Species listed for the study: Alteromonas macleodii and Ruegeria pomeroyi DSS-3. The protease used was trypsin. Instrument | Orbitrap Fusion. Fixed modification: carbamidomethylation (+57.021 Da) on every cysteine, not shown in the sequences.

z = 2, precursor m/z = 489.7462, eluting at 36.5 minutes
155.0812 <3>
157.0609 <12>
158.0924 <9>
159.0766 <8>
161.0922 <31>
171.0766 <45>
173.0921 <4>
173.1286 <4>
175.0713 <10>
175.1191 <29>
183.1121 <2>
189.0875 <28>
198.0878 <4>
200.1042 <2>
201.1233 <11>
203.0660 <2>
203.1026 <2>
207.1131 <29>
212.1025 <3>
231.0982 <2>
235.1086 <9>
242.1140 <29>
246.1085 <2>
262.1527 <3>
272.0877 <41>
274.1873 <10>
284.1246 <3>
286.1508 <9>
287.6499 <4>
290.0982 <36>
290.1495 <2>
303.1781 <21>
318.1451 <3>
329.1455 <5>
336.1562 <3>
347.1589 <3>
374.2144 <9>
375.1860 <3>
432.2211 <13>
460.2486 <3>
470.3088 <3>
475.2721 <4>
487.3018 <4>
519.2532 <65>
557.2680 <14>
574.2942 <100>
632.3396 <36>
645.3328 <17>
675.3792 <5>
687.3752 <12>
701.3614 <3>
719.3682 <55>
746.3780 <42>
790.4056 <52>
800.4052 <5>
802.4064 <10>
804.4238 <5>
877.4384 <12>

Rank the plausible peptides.
TSASLSEAGR
Confidence in the match: high, 99%

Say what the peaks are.
y(5) = 519.2532, y(7) = 719.3682, y(8) = 790.4056, b(2)-H2O = 171.0766, y(6) = 632.3396, a(2) = 161.0922, y(1) = 175.1191, b(3)-H2O = 242.1140, b(2) = 189.0875, y(3) = 303.1781, y(4) = 432.2211, y(9) = 877.4384, internal-SL = 201.1233, y(1)-NH3 = 158.0924, y(3)-NH3 = 286.1508, internal-SA = 159.0766, b(4)-H2O = 329.1455, internal-SL-CO = 173.1286, b(4) = 347.1589, y(7)-H2O = 701.3614, internal-SAS = 246.1085, internal-SL-H2O = 183.1121
Likely co-fragmented peptide: AYTANGEVR [z=2] - b(2) = 235.1086, y(2) = 274.1873, b(3) = 336.1562, y(4) = 460.2486, y(5) = 574.2942, y(6) = 645.3328, y(7) = 746.3780